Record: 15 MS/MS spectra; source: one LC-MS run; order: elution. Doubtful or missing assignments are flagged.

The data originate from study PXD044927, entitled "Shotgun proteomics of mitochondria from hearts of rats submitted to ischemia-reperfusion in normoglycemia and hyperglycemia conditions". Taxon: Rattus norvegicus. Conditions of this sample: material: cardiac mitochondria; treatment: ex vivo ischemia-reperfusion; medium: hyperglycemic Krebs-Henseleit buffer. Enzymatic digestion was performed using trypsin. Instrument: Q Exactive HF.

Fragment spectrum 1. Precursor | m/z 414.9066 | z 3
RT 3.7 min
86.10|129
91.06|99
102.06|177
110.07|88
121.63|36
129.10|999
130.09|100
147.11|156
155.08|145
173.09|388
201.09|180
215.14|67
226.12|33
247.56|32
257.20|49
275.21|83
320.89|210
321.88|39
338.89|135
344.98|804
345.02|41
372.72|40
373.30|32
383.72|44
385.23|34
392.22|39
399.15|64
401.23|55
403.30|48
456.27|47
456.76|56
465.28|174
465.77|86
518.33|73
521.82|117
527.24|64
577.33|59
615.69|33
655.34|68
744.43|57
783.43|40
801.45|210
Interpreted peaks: none
ID: unidentified

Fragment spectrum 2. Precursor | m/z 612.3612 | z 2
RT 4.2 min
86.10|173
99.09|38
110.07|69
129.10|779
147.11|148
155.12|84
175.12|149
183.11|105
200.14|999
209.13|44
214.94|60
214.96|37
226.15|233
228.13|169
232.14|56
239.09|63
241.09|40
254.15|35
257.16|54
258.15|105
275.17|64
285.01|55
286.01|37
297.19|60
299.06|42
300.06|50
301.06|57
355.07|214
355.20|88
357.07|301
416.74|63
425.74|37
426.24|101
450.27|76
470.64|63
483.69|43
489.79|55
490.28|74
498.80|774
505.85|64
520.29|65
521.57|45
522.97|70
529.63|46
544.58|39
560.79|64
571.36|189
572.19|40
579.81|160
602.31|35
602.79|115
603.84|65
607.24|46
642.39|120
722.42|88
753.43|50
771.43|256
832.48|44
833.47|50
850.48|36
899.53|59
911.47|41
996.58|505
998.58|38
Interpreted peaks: y1 +K (147.11) | y2 +Q (275.17) | y5 +PAK (571.36) | y6 +A (642.39) | y7 +E (771.43) | y8 +K (899.53) | y8^2+ (450.27) | y9 +P (996.58) | y9^2+ (498.80) | b2 +NI (228.13) | y1-H2O (129.10) | y2-H2O (257.16) | y2-NH3 (258.15) | y7-H2O (753.43) | y9-H2O^2+ (489.79) | y9-NH3^2+ (490.28) | a2 (200.14) | a3 (297.19) | prec-NH3^2+ (603.84) | internal PK (226.15) | internal PKE (355.20) | internal PKEA (426.24) | immonium L/I (86.10)
ID: NIPKEAPAKQK
P(correct): 0.98
Molecular formula: C54H94N16O16; Bond coverage: 7 of 10; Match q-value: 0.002; Organism: Rattus norvegicus

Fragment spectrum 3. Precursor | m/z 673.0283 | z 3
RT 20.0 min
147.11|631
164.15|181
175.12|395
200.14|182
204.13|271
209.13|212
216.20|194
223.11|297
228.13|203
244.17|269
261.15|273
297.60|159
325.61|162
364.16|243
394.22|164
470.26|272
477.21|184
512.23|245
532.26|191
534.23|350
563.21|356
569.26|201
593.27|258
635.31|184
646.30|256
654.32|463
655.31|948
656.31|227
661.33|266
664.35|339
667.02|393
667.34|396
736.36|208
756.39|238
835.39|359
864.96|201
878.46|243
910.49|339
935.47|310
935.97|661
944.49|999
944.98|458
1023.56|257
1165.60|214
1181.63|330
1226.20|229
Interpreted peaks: none
ID: unidentified

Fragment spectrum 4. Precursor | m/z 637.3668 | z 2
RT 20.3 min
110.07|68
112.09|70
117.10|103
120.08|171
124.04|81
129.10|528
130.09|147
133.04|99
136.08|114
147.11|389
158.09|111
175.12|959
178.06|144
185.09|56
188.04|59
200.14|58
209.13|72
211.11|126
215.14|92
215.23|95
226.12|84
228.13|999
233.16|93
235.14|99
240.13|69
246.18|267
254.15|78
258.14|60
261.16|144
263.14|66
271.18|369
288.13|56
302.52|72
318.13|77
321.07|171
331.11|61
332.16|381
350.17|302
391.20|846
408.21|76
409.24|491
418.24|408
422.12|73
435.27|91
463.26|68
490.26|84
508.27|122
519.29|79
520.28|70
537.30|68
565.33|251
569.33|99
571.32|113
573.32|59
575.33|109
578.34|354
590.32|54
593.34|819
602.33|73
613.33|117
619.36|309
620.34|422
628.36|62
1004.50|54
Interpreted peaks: none
ID: no peptide assigned

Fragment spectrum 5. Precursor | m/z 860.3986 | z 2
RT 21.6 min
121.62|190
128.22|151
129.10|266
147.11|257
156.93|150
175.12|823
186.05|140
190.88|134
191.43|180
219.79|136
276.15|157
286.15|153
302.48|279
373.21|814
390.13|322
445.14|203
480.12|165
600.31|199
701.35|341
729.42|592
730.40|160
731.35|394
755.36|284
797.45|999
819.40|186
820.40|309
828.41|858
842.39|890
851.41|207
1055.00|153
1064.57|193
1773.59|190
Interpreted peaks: none
ID: no peptide assigned

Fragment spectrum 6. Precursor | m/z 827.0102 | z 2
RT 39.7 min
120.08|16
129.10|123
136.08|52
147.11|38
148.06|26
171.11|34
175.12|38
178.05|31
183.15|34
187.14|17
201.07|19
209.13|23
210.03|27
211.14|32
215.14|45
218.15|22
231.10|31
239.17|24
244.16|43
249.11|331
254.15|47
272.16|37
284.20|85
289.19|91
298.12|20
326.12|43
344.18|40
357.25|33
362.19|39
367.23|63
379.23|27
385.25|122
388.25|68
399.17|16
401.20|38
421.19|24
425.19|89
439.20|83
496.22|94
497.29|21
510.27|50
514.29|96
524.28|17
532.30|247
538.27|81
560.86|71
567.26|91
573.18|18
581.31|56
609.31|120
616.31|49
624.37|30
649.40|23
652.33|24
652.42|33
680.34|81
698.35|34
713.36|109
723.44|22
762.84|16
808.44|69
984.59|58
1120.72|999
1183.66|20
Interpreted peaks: none
ID: none found

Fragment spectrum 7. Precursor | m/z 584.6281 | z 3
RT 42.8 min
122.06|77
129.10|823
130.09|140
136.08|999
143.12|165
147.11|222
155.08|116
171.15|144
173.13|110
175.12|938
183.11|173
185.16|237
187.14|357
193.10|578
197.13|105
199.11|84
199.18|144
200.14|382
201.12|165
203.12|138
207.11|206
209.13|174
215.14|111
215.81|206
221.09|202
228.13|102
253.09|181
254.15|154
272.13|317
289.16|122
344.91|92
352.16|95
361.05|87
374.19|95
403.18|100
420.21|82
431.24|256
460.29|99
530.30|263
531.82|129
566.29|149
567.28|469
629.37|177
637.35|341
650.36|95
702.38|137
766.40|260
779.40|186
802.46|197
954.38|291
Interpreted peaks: y1 +R (175.12) | y4 +GAQ (431.24) | y5 +V (530.30) | y6 +V (629.37) | y11^2+ (637.35) | y13^2+ +EE (766.40) | b2 +GY (221.09) | a2 (193.10) | internal VGA (228.13) | immonium Y (136.08)
ID: GYEEPDRYIVVGAQR
P(correct): 0.85
Alternative assignments: anything else [0.15]
Molecular formula: C77H118N22O25; Bond coverage: 6 of 14; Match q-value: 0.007; Organism: Rattus norvegicus

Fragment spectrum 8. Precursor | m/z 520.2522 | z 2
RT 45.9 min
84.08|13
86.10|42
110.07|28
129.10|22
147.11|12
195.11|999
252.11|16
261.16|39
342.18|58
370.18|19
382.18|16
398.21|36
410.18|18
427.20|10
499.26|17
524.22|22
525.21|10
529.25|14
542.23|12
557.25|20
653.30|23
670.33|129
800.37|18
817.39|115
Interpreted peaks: none
ID: none found

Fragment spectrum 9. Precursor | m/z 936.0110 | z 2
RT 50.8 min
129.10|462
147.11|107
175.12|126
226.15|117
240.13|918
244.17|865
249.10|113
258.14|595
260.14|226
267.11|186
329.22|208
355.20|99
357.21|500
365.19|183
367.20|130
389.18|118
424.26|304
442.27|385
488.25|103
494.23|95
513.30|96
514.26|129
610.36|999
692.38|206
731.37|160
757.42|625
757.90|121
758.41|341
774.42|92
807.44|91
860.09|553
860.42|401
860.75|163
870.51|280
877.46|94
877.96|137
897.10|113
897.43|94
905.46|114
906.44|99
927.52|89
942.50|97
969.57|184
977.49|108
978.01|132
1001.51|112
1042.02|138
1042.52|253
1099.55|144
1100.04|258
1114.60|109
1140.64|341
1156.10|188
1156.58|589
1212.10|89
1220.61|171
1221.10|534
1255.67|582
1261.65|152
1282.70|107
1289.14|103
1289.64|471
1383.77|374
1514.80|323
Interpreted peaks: y1 +K (147.11) | y2 +P (244.17) | y4 +PT (442.27) | y5 +A (513.30) | y6 +P (610.36) | y7 +F (757.42) | y8 +I (870.51) | y9 +V (969.57) | y11 +GN (1140.64) | y12 +D (1255.67) | y13 +K (1383.77) | y13^2+ (692.38) | y14 +M (1514.80) | y14^2+ (757.90) | y15^2+ +V (807.44) | b3 +GTV (258.14) | b4 +V (357.21) | b5 +M (488.25) | b7 +KD (731.37) | b10 +GNV (1001.51) | b11 +I (1114.60) | b12 +F (1261.65) | y1-H2O (129.10) | y2-H2O (226.15) | y4-H2O (424.26) | b3-H2O (240.13) | a4 (329.22) | internal MK (260.14) | internal PAPT (367.20)
ID: GTVVMKDGNVIFPAPTPK
P(correct): 0.99
Molecular formula: C85H139N21O24S; Bond coverage: 13 of 17; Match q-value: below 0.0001; Organism: Rattus norvegicus

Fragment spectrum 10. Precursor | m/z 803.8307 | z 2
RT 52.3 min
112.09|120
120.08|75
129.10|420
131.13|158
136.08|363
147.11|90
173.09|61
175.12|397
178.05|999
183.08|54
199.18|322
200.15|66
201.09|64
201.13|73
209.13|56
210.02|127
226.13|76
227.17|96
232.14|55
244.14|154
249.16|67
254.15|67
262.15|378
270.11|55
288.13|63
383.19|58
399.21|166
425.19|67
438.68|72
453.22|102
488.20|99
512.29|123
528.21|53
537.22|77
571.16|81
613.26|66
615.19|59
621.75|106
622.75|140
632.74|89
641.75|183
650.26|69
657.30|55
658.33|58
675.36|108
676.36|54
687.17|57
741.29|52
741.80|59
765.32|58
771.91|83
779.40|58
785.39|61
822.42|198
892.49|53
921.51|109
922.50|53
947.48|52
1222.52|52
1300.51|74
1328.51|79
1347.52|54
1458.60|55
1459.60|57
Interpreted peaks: none
ID: unknown

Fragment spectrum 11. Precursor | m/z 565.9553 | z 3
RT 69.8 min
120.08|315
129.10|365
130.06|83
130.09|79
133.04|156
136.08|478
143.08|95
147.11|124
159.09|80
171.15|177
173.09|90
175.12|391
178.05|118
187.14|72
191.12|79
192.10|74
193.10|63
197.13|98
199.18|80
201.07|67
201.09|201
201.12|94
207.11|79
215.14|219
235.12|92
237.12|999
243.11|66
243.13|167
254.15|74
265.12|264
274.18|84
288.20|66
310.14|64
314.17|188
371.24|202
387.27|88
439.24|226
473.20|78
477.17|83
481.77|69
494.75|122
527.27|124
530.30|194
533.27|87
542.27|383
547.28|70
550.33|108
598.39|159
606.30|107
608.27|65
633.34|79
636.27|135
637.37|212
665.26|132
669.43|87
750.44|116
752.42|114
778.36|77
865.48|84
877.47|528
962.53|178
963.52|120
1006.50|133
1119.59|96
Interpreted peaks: none
ID: none found

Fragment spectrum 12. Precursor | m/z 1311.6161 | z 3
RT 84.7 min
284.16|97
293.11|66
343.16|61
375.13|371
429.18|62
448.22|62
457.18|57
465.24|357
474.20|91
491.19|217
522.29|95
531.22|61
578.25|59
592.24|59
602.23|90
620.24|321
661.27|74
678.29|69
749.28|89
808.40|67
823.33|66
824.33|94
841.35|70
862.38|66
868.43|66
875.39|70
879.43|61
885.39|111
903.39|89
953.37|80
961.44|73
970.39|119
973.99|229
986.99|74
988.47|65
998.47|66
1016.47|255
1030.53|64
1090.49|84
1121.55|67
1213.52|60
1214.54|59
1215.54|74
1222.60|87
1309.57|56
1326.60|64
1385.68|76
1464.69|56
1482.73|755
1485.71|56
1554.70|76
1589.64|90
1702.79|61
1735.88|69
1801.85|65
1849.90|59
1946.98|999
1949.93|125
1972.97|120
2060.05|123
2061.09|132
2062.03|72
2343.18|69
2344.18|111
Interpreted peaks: none
ID: unknown

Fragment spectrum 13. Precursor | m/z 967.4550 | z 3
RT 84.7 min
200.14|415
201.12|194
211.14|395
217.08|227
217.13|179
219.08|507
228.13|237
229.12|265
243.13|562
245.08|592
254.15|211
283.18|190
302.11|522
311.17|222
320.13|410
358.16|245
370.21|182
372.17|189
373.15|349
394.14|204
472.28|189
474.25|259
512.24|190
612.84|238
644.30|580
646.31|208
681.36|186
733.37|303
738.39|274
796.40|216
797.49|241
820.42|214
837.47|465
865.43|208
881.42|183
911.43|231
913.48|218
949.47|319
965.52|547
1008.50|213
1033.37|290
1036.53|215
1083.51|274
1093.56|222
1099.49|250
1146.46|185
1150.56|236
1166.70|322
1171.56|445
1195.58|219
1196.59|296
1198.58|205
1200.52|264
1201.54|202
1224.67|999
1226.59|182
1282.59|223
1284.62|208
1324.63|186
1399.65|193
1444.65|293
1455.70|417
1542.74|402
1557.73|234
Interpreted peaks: none
ID: no reliable match

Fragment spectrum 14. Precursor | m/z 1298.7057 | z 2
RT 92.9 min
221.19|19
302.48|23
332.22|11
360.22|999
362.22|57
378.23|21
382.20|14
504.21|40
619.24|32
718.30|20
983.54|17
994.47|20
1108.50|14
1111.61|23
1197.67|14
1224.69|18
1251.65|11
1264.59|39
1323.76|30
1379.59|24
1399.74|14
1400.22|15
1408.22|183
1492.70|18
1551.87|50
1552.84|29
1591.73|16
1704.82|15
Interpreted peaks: none
ID: no reliable match

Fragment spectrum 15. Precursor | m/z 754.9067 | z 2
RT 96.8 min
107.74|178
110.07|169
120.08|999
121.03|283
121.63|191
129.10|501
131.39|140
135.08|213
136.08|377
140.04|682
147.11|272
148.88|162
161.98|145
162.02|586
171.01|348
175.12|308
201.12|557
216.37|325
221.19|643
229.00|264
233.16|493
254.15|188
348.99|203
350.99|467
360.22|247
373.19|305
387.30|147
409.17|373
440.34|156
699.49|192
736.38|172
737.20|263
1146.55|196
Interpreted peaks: none
ID: no reliable match